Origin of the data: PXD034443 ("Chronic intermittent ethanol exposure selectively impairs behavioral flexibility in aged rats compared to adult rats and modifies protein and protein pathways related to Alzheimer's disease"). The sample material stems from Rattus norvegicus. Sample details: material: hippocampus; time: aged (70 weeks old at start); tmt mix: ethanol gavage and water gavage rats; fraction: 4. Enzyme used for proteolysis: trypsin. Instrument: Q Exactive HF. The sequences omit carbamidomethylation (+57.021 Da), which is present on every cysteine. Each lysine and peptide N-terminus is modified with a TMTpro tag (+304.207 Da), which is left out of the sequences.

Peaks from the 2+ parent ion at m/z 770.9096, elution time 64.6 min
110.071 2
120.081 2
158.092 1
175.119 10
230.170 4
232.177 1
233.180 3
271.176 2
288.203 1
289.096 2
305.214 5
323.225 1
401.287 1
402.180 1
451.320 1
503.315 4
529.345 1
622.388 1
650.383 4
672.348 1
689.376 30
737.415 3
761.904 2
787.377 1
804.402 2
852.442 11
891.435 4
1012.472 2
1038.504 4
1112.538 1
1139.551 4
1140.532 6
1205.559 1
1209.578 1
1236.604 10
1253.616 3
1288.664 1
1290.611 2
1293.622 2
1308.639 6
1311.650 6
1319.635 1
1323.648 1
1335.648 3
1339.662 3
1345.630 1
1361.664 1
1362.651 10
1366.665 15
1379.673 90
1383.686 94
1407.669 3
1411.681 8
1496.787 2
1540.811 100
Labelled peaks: {"F immonium": 120.081, "y1-NH3": 158.092, "y1": 175.119, "y2-NH3": 271.176, "y2": 288.203, "whole tag": 305.214, "y3": 401.287, "CQL internal": 402.180, "b2": 503.315, "y4": 529.345, "a3": 622.388, "b3": 650.383, "y5-NH3": 672.348, "y5": 689.376, "b4": 737.415, "precursor-H2O^2": 761.904, "y6-NH3": 787.377, "y6": 804.402, "b5": 852.442, "y7": 891.435, "b6": 1012.472, "y8": 1038.504, "a7": 1112.538, "y9": 1139.551, "b7": 1140.532, "b8": 1253.616, "precursor": 1540.811}
Proposed peptide: PTFSDCQLLR
Estimated confidence: firm
Not ruled out: none close
Precursor mass error: +0.4 ppm
Precursor neutral mass: 1539.805 Da
Order not shown by the fragments: none